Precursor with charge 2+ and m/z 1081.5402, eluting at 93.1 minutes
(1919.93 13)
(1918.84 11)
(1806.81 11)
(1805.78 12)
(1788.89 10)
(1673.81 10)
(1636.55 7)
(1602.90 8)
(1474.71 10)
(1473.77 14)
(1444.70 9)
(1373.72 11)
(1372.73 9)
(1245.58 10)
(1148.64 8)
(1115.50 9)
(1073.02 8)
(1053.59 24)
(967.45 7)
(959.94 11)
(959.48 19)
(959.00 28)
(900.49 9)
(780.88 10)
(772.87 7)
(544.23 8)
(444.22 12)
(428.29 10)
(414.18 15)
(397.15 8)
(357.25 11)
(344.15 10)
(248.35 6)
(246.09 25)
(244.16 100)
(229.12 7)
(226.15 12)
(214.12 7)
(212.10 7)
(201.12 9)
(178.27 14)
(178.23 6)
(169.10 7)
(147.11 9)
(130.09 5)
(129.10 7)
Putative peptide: MNPAFQTSHTFSIGSQALPK (0.99)
Elemental formula: C96H148N26O29S; Mass error: +1.5 ppm; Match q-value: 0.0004
Annotated peaks: 129.10 (y1-H2O) | 130.09 (y1-NH3) | 147.11 (y1) | 212.10 (internal-NP) | 226.15 (y2-H2O) | 244.16 (y2) | 246.09 (b2) | 357.25 (y3) | 397.15 (b4-NH3) | 414.18 (b4) | 428.29 (y4) | 444.22 (internal-PAFQ) | 544.23 (b5-NH3) | 959.00 (y18++) | 1073.02 (precursor-NH3++) | 1115.50 (b10) | 1148.64 (y11) | 1372.73 (y13) | 1473.77 (y14)

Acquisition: Sample details: organism: Saccharomyces cerevisiae. The peptides come from proteins digested with trypsin. Ions fragmented via HCD.